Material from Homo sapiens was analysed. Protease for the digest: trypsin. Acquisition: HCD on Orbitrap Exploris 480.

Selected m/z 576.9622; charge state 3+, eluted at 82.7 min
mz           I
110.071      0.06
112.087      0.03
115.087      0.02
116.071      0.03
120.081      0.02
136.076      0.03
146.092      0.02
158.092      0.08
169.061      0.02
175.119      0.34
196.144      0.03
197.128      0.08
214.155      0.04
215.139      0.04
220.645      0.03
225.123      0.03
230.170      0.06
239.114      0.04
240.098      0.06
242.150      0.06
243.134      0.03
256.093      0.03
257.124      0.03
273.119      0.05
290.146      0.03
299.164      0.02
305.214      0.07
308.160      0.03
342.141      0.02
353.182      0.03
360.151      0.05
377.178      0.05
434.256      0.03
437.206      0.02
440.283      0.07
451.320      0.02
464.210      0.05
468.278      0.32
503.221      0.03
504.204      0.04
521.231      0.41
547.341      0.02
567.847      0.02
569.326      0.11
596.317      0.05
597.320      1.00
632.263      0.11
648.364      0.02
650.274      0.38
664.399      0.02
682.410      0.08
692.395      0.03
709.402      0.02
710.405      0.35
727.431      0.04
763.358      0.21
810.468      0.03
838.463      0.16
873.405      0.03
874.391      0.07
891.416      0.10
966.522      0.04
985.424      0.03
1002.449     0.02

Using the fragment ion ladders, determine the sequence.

Precursor: m/z 576.9622; charge: 3+; neutral mass: 1727.865 Da.

Stepping through the y ions from the C-terminus, beginning from water plus a proton (19.018):
y1 175.119: +156.101 = R
y2 290.146: +115.027 = D
y3 377.178: +87.032 = S
y4 464.210: +87.032 = S
y5 521.231: +57.021 = G
y6 650.274: +129.043 = E
y7 763.358: +113.084 = L/I
y8 891.416: +128.058 = Q
The last y ion falls 837.46 short of MH+, which corresponds to an unread stretch

In the b series, reading runs from the N-terminus and begins at a proton (1.007):
b1 468.278: +467.271 = Y with the terminal +304.21
b2 597.320: +129.042 = E
b3 710.405: +113.085 = L/I
b4 838.463: +128.058 = Q
b5 966.522: +128.059 = Q

So the match is (tmtpro)-YELQQLEGSSDR, and its mass works out to 1727.865 Da. Note that the steps do not separate L from I.

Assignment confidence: very strong, 99%
Explained peaks:
  597.320 b2
  521.231 y5
  650.274 y6
  710.405 b3
  175.119 y1
  468.278 b1
  763.358 y7
  838.463 b4
  569.326 a2
  632.263 y6-18
  891.416 y8
  158.092 y1-17
  682.410 a3
  440.283 a1
  874.391 y8-17
  305.214 whole tag
  242.150 int(LQ)
  273.119 y2-17
  377.178 y3
  464.210 y4
  360.151 y3-17
  966.522 b5
  504.204 y5-17
  215.139 int(EL-28)
  214.155 int(LQ-28)
  136.076 Imm-Y
  810.468 a4
  112.087 Imm-R-17
  873.405 y8-18
  692.395 b3-18
  243.134 int(EL)
  290.146 y2
  225.123 int(EL-18)
  503.221 y5-18
  257.124 int(QQ)
  437.206 y8-18^2
  1002.449 y9-17